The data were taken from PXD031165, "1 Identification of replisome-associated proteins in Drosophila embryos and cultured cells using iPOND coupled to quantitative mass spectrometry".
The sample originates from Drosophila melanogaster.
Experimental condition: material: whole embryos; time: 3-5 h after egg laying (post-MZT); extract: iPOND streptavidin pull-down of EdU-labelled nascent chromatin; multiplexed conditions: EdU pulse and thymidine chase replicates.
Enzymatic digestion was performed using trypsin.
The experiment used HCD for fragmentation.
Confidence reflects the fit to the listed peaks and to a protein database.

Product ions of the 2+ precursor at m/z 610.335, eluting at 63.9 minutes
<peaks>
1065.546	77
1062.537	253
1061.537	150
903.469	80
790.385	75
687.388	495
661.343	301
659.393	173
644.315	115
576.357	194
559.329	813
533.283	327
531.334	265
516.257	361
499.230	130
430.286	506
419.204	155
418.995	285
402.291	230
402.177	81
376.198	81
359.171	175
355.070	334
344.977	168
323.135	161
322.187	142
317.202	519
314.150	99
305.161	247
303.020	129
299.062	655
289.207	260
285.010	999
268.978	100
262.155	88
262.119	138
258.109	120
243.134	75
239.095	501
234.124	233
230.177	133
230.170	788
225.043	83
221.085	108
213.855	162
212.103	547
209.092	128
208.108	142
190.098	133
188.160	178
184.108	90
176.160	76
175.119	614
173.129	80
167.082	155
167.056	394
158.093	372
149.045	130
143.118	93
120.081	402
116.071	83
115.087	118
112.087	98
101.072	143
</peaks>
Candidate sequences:
  (tmt)-SIEQPNFR [high, 99%]
PTMs: a TMT 6/10/11-plex tag on the N-terminus
Elemental formula: C51[13C]4H87N14[15N]O16
Calculated monoisotopic mass: 1218.6560 Da
Explained intensity: 57%
Bond coverage: 6 of 7
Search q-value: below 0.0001
Source protein: SD01637p (Paip1, Q7K581)
Protein positions: 319-326
Taxon: Drosophila melanogaster
Observed mass: 1218.655 Da
Order taken from the database: P5-N6
Fragment ions:
imm Q	101.072
imm R-NH3	112.087
imm F	120.081
y1-NH3	158.093
y1	175.119
int. PN-CO	184.108
int. PN	212.103
cleaved tag	230.170
int. NF-CO	234.124
int. IE	243.134
int. EQ	258.109
int. NF	262.119
a1	289.207
y2-NH3	305.161
b1	317.202
y2	322.187
int. PNF	359.171
a2	402.291
y3-NH3	419.204
b2	430.286
y4-NH3	516.257
a3	531.334
y4	533.283
b3	559.329
y5-NH3	644.315
a4	659.393
y5	661.343
b4	687.388
y6	790.385
y7	903.469